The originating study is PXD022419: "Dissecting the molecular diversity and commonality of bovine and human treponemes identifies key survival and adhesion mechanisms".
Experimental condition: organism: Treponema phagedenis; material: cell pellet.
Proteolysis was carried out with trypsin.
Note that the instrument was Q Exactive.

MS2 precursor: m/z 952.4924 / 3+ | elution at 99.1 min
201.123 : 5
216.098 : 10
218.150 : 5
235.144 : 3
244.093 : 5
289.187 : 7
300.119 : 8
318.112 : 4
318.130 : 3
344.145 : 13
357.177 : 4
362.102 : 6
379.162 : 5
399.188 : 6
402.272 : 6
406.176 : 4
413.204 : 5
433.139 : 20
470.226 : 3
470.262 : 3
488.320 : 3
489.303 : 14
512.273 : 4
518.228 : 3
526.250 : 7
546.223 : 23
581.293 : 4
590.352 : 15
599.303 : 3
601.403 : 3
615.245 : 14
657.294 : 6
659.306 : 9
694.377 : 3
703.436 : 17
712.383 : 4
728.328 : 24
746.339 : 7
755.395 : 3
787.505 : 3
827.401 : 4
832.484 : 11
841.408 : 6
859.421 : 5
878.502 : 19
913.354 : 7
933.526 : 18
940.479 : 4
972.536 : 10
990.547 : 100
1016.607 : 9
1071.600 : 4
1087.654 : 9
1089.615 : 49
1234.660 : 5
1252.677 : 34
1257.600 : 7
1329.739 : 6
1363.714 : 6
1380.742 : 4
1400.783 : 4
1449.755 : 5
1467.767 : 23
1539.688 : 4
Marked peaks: y2 = 218.150 | y3 = 289.187 | y4 = 402.272 | y5 = 489.303 | y6 = 590.352 | y7 = 703.436 | y8 = 832.484 | y9 = 933.526 | y10 = 990.547 | y11 = 1089.615 | y12 = 1252.677 | y13 = 1380.742 | y14 = 1467.767 | b3 = 344.145 | b5 = 546.223 | b6 = 659.306 | b7 = 746.339 | b8 = 859.421 | y10-H2O = 972.536 | y11-H2O = 1071.600 | y12-H2O = 1234.660 | y13-NH3 = 1363.714 | y14-H2O = 1449.755 | b7-H2O = 728.328 | b8-H2O = 841.408 | b9-H2O = 940.479 | b12-H2O = 1257.600 | a2 = 201.123 | a5 = 518.228 | internal-SQ = 216.098 | internal-SET-H2O = 300.119 | internal-DMA = 318.112 | internal-SET = 318.130 | internal-DDM = 362.102 | internal-SQY = 379.162 | internal-DDMA = 433.139
Peptide call: IDDMALSIVSETISQYVGTELTSLAAK, probability 99%
PTMs: none
Elemental formula: C124H207N29O45S
Calculated mass: 2854.4522 Da
Error: +1.1 ppm
Explained intensity: 76%
Bond coverage: 18 of 26
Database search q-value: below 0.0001
From protein: Flagellar motor switch protein FliN (fliN, A0A0B7H0B5)
Residues: 127-153
Measured neutral mass: 2854.455 Da
Probably co-isolated: NQILVQSGTAMLAQANQATQSVLSLLR, 3+, precursor 952.52. Ions: y4 = 488.320 | y5 = 601.403 | y7 = 787.505 | y9 = 1016.607 | y10 = 1087.654 | y13 = 1400.783